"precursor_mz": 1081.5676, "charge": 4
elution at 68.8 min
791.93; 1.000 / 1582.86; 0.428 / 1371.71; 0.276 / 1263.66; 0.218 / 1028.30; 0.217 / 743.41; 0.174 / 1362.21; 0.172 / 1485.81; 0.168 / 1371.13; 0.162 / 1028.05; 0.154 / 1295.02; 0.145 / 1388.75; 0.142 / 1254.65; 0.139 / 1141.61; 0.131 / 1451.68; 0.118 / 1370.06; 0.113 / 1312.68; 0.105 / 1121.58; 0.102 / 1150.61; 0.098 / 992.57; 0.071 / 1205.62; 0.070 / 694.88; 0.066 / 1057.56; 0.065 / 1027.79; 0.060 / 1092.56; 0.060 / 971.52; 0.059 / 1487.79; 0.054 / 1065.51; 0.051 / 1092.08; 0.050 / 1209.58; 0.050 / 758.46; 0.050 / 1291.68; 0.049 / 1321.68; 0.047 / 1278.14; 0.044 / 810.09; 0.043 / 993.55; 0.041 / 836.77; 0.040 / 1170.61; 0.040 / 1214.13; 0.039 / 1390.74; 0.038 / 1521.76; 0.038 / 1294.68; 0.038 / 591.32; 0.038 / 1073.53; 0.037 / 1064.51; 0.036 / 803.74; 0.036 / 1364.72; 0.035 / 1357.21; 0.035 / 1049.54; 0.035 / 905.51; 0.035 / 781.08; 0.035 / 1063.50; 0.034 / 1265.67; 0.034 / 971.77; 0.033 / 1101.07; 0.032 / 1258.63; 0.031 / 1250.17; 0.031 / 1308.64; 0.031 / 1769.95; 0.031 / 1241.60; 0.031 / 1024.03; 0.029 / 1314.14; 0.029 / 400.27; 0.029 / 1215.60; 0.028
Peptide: SQPEPSPVLSQLSQRQQHQTQAVSVPPPGLESFSSLAKPR, 0.90
Share of listed intensity explained: 66% | Cleavages seen: 14 of 39 | Source protein: Ubiquitin-associated protein 2 (Ubap2, Q91VX2) | Protein positions: 428-467 | Species: Mus musculus | Order taken from the database: S1-Q2, P3-E4, P5-L12, S13-V23, G29-L30, S34-A37, K38-R40
Peak annotations: {"400.27": "y3", "591.32": "PPPGLE internal", "694.88": "y13++", "743.41": "y14++", "758.46": "y7", "791.93": "y15++", "905.51": "y8", "992.57": "y9", "1027.79": "y38++++", "1028.05": "y38++++ 13C", "1028.30": "y38++++ 13C2", "1121.58": "y10", "1263.66": "b12", "1278.14": "b23++", "1291.68": "y12", "1294.68": "y36+++", "1295.02": "y36+++ 13C", "1312.68": "b24-H2O++", "1321.68": "b24++", "1362.21": "b25-H2O++", "1370.06": "y38+++", "1371.71": "y13-NH3", "1388.75": "y13", "1485.81": "y14", "1582.86": "y15"}

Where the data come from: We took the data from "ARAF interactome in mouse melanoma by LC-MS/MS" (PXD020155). The sample was obtained from Mus musculus. Conditions of this sample: strain: NRAS-mutated mouse melanoma cells; material: cultured melanoma cells; medium: HAM F-12 with 10% fetal bovine serum; extract: anti-ARAF immunoprecipitation, on-bead tryptic digest. Protease: trypsin. Setup: Q Exactive HF-X, HCD.